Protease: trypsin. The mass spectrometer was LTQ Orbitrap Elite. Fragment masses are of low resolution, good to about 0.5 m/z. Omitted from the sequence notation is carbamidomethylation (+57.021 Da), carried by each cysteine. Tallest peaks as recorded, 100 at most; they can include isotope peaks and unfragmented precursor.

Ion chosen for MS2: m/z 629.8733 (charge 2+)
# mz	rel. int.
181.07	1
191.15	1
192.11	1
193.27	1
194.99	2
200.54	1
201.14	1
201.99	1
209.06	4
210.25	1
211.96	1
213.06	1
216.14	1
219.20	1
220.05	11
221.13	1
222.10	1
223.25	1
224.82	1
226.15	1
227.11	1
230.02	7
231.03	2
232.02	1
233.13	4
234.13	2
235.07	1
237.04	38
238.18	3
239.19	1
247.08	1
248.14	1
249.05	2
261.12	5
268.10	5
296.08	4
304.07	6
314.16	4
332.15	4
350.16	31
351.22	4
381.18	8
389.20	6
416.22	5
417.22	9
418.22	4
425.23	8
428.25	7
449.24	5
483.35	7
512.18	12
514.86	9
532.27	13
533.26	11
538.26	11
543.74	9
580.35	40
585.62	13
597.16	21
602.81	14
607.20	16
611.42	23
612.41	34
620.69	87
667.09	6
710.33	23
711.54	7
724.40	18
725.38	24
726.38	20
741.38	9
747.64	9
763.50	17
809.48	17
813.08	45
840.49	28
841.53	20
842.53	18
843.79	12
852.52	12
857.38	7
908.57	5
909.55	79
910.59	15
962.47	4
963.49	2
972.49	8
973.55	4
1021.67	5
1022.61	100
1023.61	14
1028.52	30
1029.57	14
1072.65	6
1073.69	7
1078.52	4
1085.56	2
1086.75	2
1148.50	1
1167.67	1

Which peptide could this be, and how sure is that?
VHIGQVIMSIR[Label:13C(6)]
Confidence in the match: 98%

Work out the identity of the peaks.
ion	m/z
y9	1022.61
parent-H2O++	620.69
y8	909.55
y10++	580.35
b2	237.04
b3	350.16
y6	724.40
y8 isotope	910.59
y9 isotope	1023.61
y4	512.18
y7	852.52
b2-NH3	220.05
y3	381.18
b4-H2O	389.20
b5++	268.10
a2	209.06
b3 isotope	351.22
b3-H2O	332.15
b10	1078.52

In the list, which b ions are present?
b2, b3, b5 and b10.

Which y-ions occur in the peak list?
y3, y4, y6, y7, y8, y9 and y10.